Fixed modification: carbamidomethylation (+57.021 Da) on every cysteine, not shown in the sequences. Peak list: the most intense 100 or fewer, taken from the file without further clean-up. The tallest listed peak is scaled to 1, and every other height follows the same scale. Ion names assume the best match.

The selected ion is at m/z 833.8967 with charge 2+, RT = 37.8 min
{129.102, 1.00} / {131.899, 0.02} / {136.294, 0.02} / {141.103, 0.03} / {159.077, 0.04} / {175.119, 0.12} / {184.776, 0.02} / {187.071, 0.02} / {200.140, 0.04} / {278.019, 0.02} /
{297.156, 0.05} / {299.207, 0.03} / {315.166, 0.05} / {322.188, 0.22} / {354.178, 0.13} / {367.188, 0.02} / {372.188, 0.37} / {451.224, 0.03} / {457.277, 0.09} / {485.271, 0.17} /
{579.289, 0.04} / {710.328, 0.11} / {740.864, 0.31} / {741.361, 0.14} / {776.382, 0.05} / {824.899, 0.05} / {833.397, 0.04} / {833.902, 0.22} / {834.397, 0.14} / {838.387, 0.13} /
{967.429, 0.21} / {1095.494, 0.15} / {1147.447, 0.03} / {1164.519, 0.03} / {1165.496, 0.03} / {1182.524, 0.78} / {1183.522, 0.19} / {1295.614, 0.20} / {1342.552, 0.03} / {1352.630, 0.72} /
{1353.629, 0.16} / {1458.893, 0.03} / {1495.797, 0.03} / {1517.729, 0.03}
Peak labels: 175.119 (y(1)) | 322.188 (y(2)) | 451.224 (y(3)) | 579.289 (y(4)) | 710.328 (y(5)) | 838.387 (y(6)) | 967.429 (y(7)) | 1095.494 (y(8)) | 1182.524 (y(9)) | 1295.614 (y(10)) | 1352.630 (y(11)) | 740.864 (y(12)^2+) | 776.382 (y(13)^2+) | 187.071 (b(2)) | 315.166 (b(3)) | 372.188 (b(4)) | 485.271 (b(5)) | 1164.519 (y(9)-H2O) | 1165.496 (y(9)-NH3) | 297.156 (b(3)-H2O) | 354.178 (b(4)-H2O) | 159.077 (a(2)) | 457.277 (a(5)) | 824.899 (p-H2O^2+) | 200.140 (internal AK) | 299.207 (internal KGI) | 741.361 (y(12)^2+ 13C) | 1183.522 (y(9) 13C) | 1353.629 (y(11) 13C)
Rank 1: DAKGISQEQMQEFR
ID confidence: near certain, 99%
Lower-ranked matches: none
Mods: none
Elemental formula: C69H111N21O25S
Calculated monoisotopic mass: 1665.7781 Da
Error: +0.5 ppm
Matched intensity: 73%
Backbone bonds with an ion: 13 of 13
Protein's organism: Homo sapiens

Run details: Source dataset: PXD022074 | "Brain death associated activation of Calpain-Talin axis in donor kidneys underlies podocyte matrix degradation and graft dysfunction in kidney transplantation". The sample is from Homo sapiens. Conditions of this sample: run type: fraction series; material: kidney cortex biopsy, pooled; fraction: gel slice 08. Digestion was done with trypsin. The peptides were measured on Q Exactive HF.